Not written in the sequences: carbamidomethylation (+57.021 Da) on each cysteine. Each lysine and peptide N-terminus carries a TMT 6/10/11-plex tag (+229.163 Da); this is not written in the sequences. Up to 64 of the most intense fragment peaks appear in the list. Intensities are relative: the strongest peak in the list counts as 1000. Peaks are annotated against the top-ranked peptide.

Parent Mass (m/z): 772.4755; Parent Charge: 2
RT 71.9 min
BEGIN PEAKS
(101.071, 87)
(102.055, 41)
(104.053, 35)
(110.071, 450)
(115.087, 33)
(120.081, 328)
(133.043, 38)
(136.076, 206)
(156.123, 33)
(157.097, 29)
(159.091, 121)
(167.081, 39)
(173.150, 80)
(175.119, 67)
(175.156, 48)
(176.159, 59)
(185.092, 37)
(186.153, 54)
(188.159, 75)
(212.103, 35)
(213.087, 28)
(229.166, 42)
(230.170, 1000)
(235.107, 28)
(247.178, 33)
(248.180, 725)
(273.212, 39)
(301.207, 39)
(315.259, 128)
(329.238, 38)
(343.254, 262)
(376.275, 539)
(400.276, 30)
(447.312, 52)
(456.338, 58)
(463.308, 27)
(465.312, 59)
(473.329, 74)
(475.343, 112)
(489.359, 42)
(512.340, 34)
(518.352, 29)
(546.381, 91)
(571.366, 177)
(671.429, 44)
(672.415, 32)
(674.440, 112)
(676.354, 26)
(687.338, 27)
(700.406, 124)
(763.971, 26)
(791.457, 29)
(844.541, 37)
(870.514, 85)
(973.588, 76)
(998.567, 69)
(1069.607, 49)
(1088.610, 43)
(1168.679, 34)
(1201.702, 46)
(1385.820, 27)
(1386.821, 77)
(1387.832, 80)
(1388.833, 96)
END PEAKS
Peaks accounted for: 101.071 = immonium Q; 102.055 = immonium E; 230.170 = whole tag; 315.259 = a1; 343.254 = b1; 376.275 = y1; 456.338 = b2; 475.343 = y2; 546.381 = y3; 571.366 = b3; 672.415 = a4; 674.440 = y4; 700.406 = b4; 844.541 = y6; 870.514 = b6; 973.588 = y7; 998.567 = b7; 1069.607 = b8; 1088.610 = y8; 1168.679 = b9; 1201.702 = y9
Match: LLDEAVQAVK (high, 99%)
Chemical formula: C64[13C]8H124N14[15N]2O20 | Precursor mass error: -1.5 ppm | Matched intensity: 48% | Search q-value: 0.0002 | Organism: Oreochromis niloticus | Measured neutral mass: 1542.936 Da

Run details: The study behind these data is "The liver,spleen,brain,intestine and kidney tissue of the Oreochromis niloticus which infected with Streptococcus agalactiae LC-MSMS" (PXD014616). The sample originates from Oreochromis niloticus niloticus. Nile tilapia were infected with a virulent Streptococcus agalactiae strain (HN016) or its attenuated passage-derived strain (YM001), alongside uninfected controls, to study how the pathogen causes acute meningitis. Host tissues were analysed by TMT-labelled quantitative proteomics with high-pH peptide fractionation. Digestion enzyme: trypsin. These are HCD spectra acquired on Q Exactive.